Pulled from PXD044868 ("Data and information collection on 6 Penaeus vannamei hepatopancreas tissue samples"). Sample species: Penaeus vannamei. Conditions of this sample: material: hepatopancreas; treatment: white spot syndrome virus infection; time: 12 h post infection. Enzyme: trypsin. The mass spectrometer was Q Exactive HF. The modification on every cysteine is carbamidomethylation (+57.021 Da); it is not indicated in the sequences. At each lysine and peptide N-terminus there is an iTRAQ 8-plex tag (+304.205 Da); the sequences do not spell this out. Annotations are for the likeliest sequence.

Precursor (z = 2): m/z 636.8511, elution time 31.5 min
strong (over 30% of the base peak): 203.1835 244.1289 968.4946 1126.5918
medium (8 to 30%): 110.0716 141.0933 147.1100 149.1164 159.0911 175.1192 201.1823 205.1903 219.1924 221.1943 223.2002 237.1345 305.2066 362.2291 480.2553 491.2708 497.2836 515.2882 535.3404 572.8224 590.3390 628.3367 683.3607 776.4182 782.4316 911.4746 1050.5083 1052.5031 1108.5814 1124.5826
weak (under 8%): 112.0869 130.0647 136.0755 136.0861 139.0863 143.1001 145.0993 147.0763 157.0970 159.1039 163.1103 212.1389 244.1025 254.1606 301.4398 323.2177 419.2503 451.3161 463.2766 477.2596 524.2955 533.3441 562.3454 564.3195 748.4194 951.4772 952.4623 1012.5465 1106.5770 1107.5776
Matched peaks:
147.08	y1 +Q
244.13	y2 +P
497.28	y4 +PR
683.36	y5 +W
782.43	y6 +V
911.47	y7 +E
362.23	b1 +G
491.27	b2 +E
590.34	b3 +V
776.42	b4 +W
515.29	b6 2+ +PR
480.26	y4-NH3
1012.55	b6-NH3
463.28	a2
562.35	a3
628.34	parent-NH3 2+
112.09	R-NH3 immonium
159.09	W immonium
Assignment: GEVWPRPQ, almost certain, 99%
Formula: C51[13C]7H89N16[15N]O15
Monoisotopic mass: 1271.6929 Da
Precursor mass error: -4.1 ppm
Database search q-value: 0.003
From protein: beta-N-acetylhexosaminidase (C7M84_009892, A0A423T5V8)
Location: 28-35
Measured neutral mass: 1271.688 Da
Termini: one end was not made by the enzyme
Order not fixed by the main ion series: P5-R6